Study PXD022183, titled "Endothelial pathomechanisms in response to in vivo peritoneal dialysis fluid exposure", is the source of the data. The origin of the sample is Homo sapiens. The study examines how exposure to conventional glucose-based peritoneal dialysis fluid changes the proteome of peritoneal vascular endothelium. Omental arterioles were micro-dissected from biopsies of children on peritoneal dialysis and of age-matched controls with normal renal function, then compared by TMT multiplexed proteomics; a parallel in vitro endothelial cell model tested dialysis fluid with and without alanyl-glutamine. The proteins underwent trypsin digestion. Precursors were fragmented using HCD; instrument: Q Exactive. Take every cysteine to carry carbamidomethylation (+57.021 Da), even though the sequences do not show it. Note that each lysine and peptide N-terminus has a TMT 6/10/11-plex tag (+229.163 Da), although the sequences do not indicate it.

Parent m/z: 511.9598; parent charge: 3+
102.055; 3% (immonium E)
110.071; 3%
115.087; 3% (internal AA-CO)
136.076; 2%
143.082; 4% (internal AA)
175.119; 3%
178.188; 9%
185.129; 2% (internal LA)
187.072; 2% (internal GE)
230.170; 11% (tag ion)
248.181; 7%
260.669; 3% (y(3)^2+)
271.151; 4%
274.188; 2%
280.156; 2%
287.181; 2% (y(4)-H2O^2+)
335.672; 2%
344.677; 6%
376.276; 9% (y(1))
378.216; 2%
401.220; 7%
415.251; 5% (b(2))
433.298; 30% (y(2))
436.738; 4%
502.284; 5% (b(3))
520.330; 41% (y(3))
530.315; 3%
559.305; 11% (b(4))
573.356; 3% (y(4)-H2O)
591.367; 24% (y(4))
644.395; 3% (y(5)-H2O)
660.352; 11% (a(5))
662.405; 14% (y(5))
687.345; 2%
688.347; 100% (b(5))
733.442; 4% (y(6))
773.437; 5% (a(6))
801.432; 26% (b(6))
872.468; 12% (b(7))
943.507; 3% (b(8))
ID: GQSGELAAASGK, probability 99%
Modifications: only the fixed ones; Elemental formula: C59[13C]8H114N16[15N]2O22; Theoretical neutral mass: 1532.8564 Da; Error: +0.8 ppm; Protein match: Talin-2 (TLN2, Q9Y4G6); Protein's organism: Homo sapiens; Precursor neutral mass: 1532.858 Da